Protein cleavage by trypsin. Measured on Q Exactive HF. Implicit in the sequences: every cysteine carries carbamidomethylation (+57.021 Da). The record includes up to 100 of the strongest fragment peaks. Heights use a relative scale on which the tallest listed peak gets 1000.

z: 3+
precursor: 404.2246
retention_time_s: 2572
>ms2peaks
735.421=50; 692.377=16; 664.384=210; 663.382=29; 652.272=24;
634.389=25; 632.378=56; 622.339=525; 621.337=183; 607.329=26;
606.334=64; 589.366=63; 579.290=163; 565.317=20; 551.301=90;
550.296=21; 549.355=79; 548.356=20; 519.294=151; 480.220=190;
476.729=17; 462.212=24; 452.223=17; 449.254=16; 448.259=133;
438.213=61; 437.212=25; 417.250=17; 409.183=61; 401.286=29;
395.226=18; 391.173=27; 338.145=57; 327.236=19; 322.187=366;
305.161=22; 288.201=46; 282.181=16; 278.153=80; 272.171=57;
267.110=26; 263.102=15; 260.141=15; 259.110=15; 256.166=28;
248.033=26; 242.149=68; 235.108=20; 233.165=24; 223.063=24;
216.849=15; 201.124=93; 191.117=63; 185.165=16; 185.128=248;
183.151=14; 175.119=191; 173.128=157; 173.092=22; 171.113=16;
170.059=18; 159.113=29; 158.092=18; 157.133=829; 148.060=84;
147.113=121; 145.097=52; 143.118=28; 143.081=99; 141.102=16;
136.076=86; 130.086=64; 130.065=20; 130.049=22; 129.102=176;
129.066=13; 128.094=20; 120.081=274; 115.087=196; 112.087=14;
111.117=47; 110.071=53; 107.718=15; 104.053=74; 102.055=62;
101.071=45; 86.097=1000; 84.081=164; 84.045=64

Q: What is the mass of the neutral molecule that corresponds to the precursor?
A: With 1.00728 as the proton mass, (m/z − 1.00728) × 3 = 1209.652 Da.

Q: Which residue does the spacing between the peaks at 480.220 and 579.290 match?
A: Observed difference: 99.070. Matching residue: valine (V). Residue mass: 99.068.

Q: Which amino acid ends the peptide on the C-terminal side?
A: Lysine, symbol K.

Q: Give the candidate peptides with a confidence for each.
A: EHAAAVLAGLMK
Posterior probability: 99%
Also possible: n/a

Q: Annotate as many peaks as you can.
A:
- 84.05: immonium E-H2O
- 84.08: immonium K-NH3
- 86.10: immonium L/I
- 102.06: a1
- 104.05: immonium M
- 110.07: immonium H
- 129.10: y1-H2O
- 130.09: y1-NH3
- 147.11: y1
- 242.15: int. AAV
- 260.14: y2-H2O
- 267.11: b2
- 278.15: y2
- 338.15: b3
- 391.17: b4-H2O
- 409.18: b4
- 448.26: y4
- 452.22: a5
- 462.21: b5-H2O
- 480.22: b5
- 519.29: y5
- 579.29: b6
- 632.38: y6
- 692.38: b7

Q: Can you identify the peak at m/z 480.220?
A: The peak at m/z 480.220 comes from b5, that is, the first 5 residues (EHAAA), charge 1+.

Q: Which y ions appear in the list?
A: y1, y2, y4, y5 and y6.